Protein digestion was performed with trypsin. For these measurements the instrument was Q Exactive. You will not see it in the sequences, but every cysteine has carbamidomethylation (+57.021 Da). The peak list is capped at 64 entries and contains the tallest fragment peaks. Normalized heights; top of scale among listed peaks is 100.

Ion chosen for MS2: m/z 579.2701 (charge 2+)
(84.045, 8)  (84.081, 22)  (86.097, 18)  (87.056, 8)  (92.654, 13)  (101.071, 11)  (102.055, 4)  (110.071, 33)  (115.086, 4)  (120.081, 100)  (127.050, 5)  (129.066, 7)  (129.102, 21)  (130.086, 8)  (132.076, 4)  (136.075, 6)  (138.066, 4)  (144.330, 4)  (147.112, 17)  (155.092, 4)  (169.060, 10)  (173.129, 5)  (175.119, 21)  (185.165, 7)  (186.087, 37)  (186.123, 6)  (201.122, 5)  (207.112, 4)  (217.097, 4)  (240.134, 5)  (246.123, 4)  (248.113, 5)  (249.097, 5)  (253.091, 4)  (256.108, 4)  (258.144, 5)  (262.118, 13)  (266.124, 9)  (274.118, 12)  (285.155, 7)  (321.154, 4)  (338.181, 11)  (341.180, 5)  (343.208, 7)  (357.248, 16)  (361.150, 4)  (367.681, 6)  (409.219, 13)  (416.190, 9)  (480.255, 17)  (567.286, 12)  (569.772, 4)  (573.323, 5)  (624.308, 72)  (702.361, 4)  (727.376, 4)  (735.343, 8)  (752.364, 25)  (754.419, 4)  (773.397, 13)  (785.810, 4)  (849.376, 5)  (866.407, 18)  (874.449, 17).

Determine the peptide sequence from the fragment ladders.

Charge 2+ and m/z 579.2701 put the neutral mass of the precursor at 1156.526 Da.

y series, read from the C-terminus, starting from water plus a proton (19.018):
y1 175.119: +156.101 = R
y2 338.181: +163.062 = Y
y3 409.219: +71.038 = A
y4 480.255: +71.036 = A
y5 567.286: +87.031 = S
y6 624.308: +57.022 = G
y7 752.364: +128.056 = Q
y8 866.407: +114.043 = N
Gap from the last y ion to MH+: 291.13 = a gap that fits Q + Y (order open)

Partial sequence: <gap 291.13>NQGSAAYR.

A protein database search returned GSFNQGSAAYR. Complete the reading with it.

291.13 = GSF (calculated 291.122)
Total: 1156.526 Da calculated, 1156.526 Da from the precursor.

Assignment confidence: 99%
Fragment ions:
120.081  imm. F
624.308  y6
752.364  y7
175.119  y1
866.407  y8
480.255  y4
409.219  y3
262.118  int(FN)
567.286  y5
274.118  b3-H2O
338.181  y2
101.071  imm. Q
84.045  imm. Q-NH3
735.343  y7-NH3
87.056  imm. N
136.075  imm. Y
367.681  y7-H2O²⁺
127.050  b2-H2O
849.376  y8-NH3
321.154  y2-NH3
Apparently also in the isolation window: ANVTAESEPIK/2 at m/z 579.80, with y1 147.112, b2 186.087, b3 285.155, y3 357.248, y5 573.323, y6 702.361, y7 773.397, y8 874.449